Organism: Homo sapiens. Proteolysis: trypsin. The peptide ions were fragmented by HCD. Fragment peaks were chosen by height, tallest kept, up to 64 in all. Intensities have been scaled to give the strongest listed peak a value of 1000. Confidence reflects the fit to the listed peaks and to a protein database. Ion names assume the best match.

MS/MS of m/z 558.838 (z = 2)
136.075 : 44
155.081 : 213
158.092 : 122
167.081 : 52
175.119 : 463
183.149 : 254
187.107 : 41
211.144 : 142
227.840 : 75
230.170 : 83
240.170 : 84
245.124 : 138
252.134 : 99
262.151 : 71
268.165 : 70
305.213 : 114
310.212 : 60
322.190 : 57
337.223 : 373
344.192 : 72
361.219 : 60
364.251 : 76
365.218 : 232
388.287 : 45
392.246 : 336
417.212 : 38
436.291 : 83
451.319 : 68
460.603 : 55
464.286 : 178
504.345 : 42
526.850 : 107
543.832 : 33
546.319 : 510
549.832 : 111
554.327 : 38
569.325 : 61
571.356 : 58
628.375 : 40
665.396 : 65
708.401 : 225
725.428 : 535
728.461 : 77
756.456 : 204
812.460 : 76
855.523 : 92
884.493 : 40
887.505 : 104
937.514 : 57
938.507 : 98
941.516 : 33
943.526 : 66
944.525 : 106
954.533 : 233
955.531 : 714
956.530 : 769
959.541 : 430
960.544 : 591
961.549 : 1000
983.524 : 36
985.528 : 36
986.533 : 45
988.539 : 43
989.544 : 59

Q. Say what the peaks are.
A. [(158.09, "y1-NH3+"), (175.12, "y1+"), (245.12, "y2-NH3+"), (252.13, "int PGP"), (262.15, "y2+"), (268.17, "int GPI"), (305.21, "tag ion"), (310.21, "int PIV"), (344.19, "y3-NH3+"), (361.22, "y3+"), (364.25, "a1+"), (365.22, "int PGPI"), (392.25, "b1+"), (464.29, "int PGPIV"), (546.32, "b3+"), (549.83, "prec-H2O++"), (554.33, "y5-NH3+"), (571.36, "y5+"), (628.38, "y6+"), (708.40, "y7-NH3+"), (725.43, "y7+"), (728.46, "a5+"), (756.46, "b5+"), (855.52, "b6+")]

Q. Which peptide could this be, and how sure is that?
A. [+304.2071]-SPGPIVSR
Confidence: 0.99
Not ruled out: none in contention

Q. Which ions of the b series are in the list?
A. b1, b3, b5 and b6.